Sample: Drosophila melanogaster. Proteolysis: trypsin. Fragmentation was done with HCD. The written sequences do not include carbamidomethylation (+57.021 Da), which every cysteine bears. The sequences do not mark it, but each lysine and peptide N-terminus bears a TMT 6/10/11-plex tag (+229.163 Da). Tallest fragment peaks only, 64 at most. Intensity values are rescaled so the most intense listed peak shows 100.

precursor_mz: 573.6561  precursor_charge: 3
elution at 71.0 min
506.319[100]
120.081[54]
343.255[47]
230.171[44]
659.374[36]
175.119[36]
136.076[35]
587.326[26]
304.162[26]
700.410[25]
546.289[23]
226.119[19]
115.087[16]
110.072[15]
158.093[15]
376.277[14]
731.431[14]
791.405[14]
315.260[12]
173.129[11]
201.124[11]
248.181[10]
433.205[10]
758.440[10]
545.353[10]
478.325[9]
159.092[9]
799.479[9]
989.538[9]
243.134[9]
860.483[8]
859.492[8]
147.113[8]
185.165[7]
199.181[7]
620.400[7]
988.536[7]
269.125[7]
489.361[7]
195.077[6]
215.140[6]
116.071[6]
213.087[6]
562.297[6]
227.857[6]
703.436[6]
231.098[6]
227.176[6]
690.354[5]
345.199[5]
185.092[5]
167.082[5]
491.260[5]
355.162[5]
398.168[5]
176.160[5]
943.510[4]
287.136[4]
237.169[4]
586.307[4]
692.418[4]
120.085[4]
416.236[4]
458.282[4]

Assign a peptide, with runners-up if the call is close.
LYPQETVILEER
Estimated confidence: 0.99

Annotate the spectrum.
136.076 [immonium Y] | 158.093 [y1-NH3] | 173.129 [int(TV-CO)] | 175.119 [y1] | 199.181 [int(IL-CO)] | 201.124 [int(TV)] | 213.087 [int(ET-H2O)] | 215.140 [int(LE-CO)] | 226.119 [int(PQ)] | 227.176 [int(IL)] | 230.171 [tag ion] | 231.098 [int(ET)] | 243.134 [int(LE)] | 287.136 [y2-NH3] | 304.162 [y2] | 315.260 [a1] | 343.255 [b1] | 355.162 [int(PQE)] | 433.205 [y3] | 478.325 [a2] | 506.319 [b2] | 546.289 [y4] | 659.374 [y5] | 703.436 [a4] | 731.431 [b4] | 758.440 [y6] | 859.492 [y7] | 943.510 [b6-H2O] | 988.536 [y8] | 989.538 [y8 isotope]

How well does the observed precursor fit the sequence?
Expected m/z 573.6557; deviation +0.7 ppm.

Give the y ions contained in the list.
y1, y2, y3, y4, y5, y6, y7 and y8.